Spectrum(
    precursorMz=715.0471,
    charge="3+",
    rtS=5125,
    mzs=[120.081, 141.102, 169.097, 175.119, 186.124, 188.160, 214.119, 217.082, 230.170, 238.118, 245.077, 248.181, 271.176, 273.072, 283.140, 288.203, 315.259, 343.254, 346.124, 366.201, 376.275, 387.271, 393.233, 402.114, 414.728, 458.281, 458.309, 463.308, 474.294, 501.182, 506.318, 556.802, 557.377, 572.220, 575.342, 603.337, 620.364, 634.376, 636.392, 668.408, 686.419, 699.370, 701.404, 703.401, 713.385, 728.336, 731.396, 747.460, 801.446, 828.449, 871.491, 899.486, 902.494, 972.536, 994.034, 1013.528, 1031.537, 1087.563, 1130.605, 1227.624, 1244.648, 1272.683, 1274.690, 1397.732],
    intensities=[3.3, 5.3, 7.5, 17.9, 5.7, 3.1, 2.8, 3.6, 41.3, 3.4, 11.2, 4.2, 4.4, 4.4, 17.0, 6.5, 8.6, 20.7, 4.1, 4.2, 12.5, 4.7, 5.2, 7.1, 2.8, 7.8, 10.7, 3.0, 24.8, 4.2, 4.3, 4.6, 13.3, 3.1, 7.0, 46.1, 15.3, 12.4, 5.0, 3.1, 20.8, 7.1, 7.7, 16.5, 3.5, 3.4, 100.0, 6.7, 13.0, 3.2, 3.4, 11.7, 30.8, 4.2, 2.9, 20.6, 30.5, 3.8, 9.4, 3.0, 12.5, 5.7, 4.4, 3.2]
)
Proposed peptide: [+229.1629]-LMEQPANVETDEVAVLR (0.99)
Mods: a TMT 6/10/11-plex tag on the N-terminus
Error: +0.1 ppm
Share of listed intensity explained: 78%
Backbone bonds with an ion: 16 of 16
Order taken from the database: none
Identified fragments: 141.102 [int. PA-CO] | 169.097 [int. PA] | 175.119 [y1] | 186.124 [int. NV-CO] | 214.119 [int. NV] | 217.082 [int. TD] | 230.170 [tag ion] | 245.077 [int. DE] | 271.176 [y2-NH3] | 283.140 [int. PAN] | 288.203 [y2] | 315.259 [a1] | 343.254 [b1] | 346.124 [int. ETD] | 387.271 [y3] | 458.309 [y4] | 474.294 [b2] | 556.802 [y10-H2O^2+] | 557.377 [y5] | 575.342 [a3] | 603.337 [b3] | 668.408 [y6-H2O] | 686.419 [y6] | 703.401 [a4] | 713.385 [b4-H2O] | 731.396 [b4] | 801.446 [y7] | 828.449 [b5] | 871.491 [a6] | 899.486 [b6] | 902.494 [y8] | 1013.528 [b7] | 1031.537 [y9] | 1130.605 [y10] | 1227.624 [y11-NH3] | 1244.648 [y11]

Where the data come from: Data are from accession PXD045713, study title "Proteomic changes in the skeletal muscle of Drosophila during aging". The sample was taken from Drosophila melanogaster. Protein digestion was performed with trypsin. Fragmentation was carried out by HCD, with Orbitrap Fusion as the instrument.